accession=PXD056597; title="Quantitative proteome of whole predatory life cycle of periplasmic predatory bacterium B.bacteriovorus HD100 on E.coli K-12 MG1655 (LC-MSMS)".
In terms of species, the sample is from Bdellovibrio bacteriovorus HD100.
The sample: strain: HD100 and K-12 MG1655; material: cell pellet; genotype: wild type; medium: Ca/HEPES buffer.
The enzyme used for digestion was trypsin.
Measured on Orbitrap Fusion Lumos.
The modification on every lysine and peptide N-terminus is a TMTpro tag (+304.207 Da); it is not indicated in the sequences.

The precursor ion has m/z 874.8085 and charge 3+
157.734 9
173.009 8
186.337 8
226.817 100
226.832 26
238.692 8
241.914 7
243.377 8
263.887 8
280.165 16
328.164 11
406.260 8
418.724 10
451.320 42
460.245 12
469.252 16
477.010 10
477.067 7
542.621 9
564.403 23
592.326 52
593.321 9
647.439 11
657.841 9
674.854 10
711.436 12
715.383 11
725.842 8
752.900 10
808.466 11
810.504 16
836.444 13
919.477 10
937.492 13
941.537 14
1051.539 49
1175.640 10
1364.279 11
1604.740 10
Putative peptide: TGEPFTNPVTVGIMYM[Oxidation]LK (confidence 0.95)
Modified residues: oxidation on M16 | Elemental formula: C107[13C]14H194N22[15N]4O33S2 | Monoisotopic mass: 2621.4094 Da | Precursor mass error: -2.2 ppm | Share of listed intensity explained: 43% | Organism: Bdellovibrio bacteriovorus | Neutral mass: 2621.404 Da | Residues whose order the peaks leave open: G2-E3, P4-F5, P8-V11, G12-Y15
Marked peaks:
- 406.260: b1
- 451.320: y1
- 564.403: y2
- 592.326: b3
- 647.439: y3-CH4SO
- 711.436: y3
- 810.504: y4-CH4SO
- 836.444: b5
- 919.477: b6-H2O
- 937.492: b6
- 941.537: y5-CH4SO
- 1051.539: b7
- 1175.640: y7